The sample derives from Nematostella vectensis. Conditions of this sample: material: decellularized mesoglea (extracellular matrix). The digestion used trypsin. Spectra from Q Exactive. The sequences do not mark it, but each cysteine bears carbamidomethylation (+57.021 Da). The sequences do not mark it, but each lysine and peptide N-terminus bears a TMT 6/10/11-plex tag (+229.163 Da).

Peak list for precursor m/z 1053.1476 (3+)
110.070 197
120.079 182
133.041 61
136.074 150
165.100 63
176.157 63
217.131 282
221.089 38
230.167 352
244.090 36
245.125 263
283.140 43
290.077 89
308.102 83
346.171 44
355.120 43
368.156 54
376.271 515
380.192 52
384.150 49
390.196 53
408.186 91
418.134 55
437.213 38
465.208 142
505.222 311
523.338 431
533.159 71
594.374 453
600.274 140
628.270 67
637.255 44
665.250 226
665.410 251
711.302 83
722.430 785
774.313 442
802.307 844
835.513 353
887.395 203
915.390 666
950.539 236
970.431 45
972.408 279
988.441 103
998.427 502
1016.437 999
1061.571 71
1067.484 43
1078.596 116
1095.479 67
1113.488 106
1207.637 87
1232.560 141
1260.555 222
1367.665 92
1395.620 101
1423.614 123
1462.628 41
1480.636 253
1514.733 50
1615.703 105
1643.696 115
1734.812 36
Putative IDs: {"CDCHLTPFYGYFCEQDLGAAFK": "90%"}
From protein: Neurexin-4 (NEMVEDRAFT_v1g240263, A7RRW5)
Position in protein: 866-887
Measured neutral mass: 3156.421 Da
Annotated peaks: y1 at 376.271; y2 at 523.338; y3 at 594.374; y4 at 665.410; y5 at 722.430; y6 at 835.513; y7 at 950.539; y8 at 1078.596; y9 at 1207.637; y10 at 1367.665; y11 at 1514.733; y13 at 1734.812; b1 at 390.196; b2 at 505.222; b3 at 665.250; b4 at 802.307; b5 at 915.390; b6 at 1016.437; b7 at 1113.488; b8 at 1260.555; b9 at 1423.614; b10 at 1480.636; b11 at 1643.696; y8-NH3 at 1061.571; b6-H2O at 998.427; b7-H2O at 1095.479; b10-H2O at 1462.628; a3 at 637.255; a4 at 774.313; a5 at 887.395; a6 at 988.441; a8 at 1232.560; a9 at 1395.620; a11 at 1615.703; internal-PF-CO at 217.131; internal-YG at 221.089; internal-QD at 244.090; internal-PF at 245.125; internal-CE at 290.077; internal-FC at 308.102; internal-TPF at 346.171; internal-FYG at 368.156; internal-YGY at 384.150; internal-PFY at 408.186; internal-CEQ at 418.134; internal-PFYG at 465.208; internal-CEQD at 533.159; internal-PFYGY at 628.270; immonium H at 110.070; immonium F at 120.079; immonium C(cam) at 133.041; immonium Y at 136.074; tag ion at 230.167